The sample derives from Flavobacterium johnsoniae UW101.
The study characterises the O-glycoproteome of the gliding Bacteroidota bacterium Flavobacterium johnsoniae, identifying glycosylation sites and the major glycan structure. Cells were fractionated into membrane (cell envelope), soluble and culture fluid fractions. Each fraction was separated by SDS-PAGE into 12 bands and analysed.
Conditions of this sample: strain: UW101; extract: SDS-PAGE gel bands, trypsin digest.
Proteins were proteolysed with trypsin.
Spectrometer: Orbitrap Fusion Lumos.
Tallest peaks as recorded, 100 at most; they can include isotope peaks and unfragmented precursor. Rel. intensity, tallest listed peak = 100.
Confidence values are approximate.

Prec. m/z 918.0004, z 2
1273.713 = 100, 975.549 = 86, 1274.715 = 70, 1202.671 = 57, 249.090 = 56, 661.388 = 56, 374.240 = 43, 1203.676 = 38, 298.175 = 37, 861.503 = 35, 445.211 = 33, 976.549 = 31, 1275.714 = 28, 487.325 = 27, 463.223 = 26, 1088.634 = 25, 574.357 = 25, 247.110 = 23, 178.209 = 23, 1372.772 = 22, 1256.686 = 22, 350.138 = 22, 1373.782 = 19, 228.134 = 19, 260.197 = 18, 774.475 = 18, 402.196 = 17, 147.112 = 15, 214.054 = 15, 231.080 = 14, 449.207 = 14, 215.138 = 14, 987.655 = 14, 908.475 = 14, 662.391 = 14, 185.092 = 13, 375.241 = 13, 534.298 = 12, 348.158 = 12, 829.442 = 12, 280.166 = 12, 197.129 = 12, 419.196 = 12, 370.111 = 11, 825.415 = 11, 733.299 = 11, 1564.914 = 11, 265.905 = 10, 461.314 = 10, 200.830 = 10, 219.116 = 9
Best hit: LTTM[Oxidation]VANINSLSSLNIK [almost certain]
Formula: C78H139N21O27S; Error: -0.4 ppm; Bond coverage: 14 of 16; Residues the ladder does not order: L1-T2, T3-M4
Peak assignments: y1 (147.112) | b2-H2O (197.129) | b2 (215.138) | M[Oxidation]V-CO internal (219.116) | NI internal (228.134) | TM[Oxidation]-H2O internal (231.080) | M[Oxidation]V internal (247.110) | TM[Oxidation] internal (249.090) | y2 (260.197) | b3-H2O (298.175) | TM[Oxidation]V internal (348.158) | TTM[Oxidation] internal (350.138) | y3 (374.240) | y3 M+1 (375.241) | NSLS internal (402.196) | TM[Oxidation]VA internal (419.196) | b4-H2O (445.211) | TTM[Oxidation]V internal (449.207) | b4 (463.223) | y4 (487.325) | y5 (574.357) | y6 (661.388) | y6 M+1 (662.391) | y7 (774.475) | y8 (861.503) | y9 (975.549) | y9 M+1 (976.549) | y10 (1088.634) | y11 (1202.671) | y11 M+1 (1203.676) | y12-NH3 (1256.686) | y12 (1273.713) | y12 M+1 (1274.715) | y12 M+2 (1275.714) | y13 (1372.772) | y13 M+1 (1373.782)